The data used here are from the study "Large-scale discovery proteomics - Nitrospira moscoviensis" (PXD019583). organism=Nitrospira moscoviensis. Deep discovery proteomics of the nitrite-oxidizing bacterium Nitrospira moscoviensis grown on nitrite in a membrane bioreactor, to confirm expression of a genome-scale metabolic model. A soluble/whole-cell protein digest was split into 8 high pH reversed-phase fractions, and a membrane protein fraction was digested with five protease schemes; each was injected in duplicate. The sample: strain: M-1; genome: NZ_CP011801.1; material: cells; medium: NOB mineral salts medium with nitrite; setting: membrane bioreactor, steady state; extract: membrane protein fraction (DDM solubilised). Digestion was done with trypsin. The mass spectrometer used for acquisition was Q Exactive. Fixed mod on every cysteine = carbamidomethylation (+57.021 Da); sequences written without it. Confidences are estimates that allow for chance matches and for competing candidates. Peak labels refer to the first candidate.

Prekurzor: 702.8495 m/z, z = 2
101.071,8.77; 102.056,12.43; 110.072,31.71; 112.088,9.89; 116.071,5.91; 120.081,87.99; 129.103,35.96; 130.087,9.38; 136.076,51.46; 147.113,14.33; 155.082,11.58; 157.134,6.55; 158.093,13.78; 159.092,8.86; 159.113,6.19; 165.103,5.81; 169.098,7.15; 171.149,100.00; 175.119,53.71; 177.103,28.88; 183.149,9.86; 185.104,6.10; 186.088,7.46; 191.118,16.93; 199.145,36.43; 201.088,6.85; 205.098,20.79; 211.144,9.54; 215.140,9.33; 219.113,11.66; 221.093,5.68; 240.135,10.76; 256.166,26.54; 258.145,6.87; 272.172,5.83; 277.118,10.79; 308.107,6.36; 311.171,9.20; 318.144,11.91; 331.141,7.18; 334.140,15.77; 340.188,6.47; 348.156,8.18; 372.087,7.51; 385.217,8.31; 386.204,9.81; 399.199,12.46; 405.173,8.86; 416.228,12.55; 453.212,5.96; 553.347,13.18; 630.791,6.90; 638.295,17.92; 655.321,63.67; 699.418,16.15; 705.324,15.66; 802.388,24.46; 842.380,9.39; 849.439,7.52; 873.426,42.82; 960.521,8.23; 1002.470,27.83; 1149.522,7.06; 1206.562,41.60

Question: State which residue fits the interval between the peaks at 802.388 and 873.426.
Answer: For a gap of 71.038, the match is alanine (A), with residue mass 71.037.

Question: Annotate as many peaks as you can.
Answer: y1 +R = 175.119, y5 = 655.321, y6 +F = 802.388, y7 +A = 873.426, y8 +E = 1002.470, y10 +GF = 1206.562, b2 +VV = 199.145, b3 +G = 256.166, y1-NH3 = 158.093, y5-NH3 = 638.295, a2 = 171.149, int. PG = 155.082, int. GF-CO = 177.103, int. AF-CO = 191.118, int. EA = 201.088, int. GF = 205.098, int. AF = 219.113, int. GY = 221.093, int. FE = 277.118, int. PGY = 318.144, int. GFE = 334.140, int. FEA = 348.156, E immonium = 102.056, R-NH3 immonium = 112.088, F immonium = 120.081, Y immonium = 136.076

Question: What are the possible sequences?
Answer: VVGFEAFPGYYR (prob. 0.90)

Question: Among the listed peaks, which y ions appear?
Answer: y1, y5, y6, y7, y8 and y10.

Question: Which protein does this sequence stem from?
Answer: Putative SAM-dependent methyltransferase (NITMOv2_3497, A0A0K2GGA7), residues 152 to 163.

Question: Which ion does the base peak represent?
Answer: m/z: 171.149 | Ion: a2 | Description: the first 2 residues (VV), charge 1+, minus CO